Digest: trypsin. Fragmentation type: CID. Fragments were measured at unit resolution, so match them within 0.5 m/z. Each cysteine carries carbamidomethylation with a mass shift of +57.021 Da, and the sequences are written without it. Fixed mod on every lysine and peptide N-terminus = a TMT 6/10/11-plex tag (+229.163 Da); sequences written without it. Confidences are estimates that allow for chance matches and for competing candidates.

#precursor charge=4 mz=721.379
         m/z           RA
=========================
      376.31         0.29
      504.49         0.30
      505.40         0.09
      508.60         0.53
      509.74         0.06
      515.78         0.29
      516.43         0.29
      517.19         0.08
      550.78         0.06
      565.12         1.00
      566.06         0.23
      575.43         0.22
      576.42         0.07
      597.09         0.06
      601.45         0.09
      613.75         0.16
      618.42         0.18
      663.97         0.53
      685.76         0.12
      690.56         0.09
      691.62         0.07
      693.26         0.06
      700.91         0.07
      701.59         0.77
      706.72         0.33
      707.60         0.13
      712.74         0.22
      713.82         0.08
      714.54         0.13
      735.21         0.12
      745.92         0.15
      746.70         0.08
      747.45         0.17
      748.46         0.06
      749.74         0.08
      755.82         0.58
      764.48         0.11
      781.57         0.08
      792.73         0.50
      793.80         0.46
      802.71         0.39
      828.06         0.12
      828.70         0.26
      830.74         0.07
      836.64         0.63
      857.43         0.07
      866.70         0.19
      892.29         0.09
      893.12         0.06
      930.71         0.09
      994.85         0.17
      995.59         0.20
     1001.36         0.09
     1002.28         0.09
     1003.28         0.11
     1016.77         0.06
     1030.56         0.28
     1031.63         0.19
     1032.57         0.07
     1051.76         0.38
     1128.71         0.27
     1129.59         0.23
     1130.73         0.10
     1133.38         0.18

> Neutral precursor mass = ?
2881.487 Da [(m/z − 1.00728) × 4].

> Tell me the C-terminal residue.
Lysine, symbol K.

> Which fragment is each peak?
376.31 -> y_1 +K, 504.49 -> y_2 +Q, 618.42 -> y_3 +N, 781.57 -> y_4 +Y, 597.09 -> b_8^2+, 745.92 -> b_11^2+ +QGL, 802.71 -> b_12^2+ +I, 866.70 -> b_13^2+ +Q, 930.71 -> b_14^2+ +Q, 994.85 -> b_15^2+ +E, 1051.76 -> b_16^2+ +L, 1133.38 -> b_17^2+ +Y, 764.48 -> y_4-NH3, 857.43 -> b_13-H2O^2+, 505.40 -> y_2 13C

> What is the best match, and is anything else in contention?
AEADREYQQGLIQQELYNQK
Est. probability: 99%
Also possible: -

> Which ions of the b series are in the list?
b8, b11, b12, b13, b14, b15, b16 and b17.

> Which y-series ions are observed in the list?
y1, y2, y3 and y4.

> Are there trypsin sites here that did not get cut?
Yes, 1; the enzyme did not cut after R5.

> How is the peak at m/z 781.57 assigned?
The ion y_4 accounts for m/z 781.57: the last 4 residues (YNQK), charge 1+.